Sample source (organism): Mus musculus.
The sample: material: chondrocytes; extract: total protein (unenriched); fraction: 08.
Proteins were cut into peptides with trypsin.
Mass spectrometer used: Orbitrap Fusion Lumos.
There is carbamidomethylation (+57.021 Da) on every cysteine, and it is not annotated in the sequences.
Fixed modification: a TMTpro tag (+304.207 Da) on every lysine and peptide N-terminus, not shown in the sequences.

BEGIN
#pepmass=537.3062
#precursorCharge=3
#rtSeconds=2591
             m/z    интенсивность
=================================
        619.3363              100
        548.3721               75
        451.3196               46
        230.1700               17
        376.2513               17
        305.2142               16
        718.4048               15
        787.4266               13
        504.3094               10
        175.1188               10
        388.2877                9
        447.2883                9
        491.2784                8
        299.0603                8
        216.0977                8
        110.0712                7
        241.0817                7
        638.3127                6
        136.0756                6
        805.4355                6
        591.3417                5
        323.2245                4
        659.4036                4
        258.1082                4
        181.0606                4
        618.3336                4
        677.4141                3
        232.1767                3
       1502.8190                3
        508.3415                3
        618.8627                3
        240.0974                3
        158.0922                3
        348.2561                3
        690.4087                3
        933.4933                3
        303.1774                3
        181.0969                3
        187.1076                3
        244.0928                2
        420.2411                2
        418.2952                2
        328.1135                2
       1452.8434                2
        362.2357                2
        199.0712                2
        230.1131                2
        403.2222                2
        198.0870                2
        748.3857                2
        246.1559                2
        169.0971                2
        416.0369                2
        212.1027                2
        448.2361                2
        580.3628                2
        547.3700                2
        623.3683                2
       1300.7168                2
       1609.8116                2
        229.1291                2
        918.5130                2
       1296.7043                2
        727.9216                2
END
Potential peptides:
1. AAGDVSQEPK (0.99)
Modifications: only the fixed ones
Formula: C57[13C]14H118N14[15N]4O23
Calculated monoisotopic mass: 1608.8968 Da
Matched intensity: 70%
Bond coverage: 9 of 9
Protein: High mobility group nucleosome-binding domain-containing protein 5 (Hmgn5, Q9JL35)
Position in protein: 6-15
Organism: Mus musculus
Precursor neutral mass: 1608.897 Da
Order not fixed by the main ion series: none
Marked peaks: 169.10 internal VS-H2O, 187.11 internal VS, 198.09 internal SQ-H2O, 216.10 internal SQ, 230.11 internal QE-CO, 240.10 internal QE-H2O, 244.09 internal AGD, 258.11 internal QE, 305.21 whole tag, 348.26 a1, 376.25 b1, 447.29 b2, 451.32 y1, 504.31 b3, 548.37 y2, 591.34 a4, 619.34 b4, 659.40 y3-H2O, 677.41 y3, 690.41 a5, 718.40 b5, 787.43 b6-H2O, 805.44 b6, 933.49 b7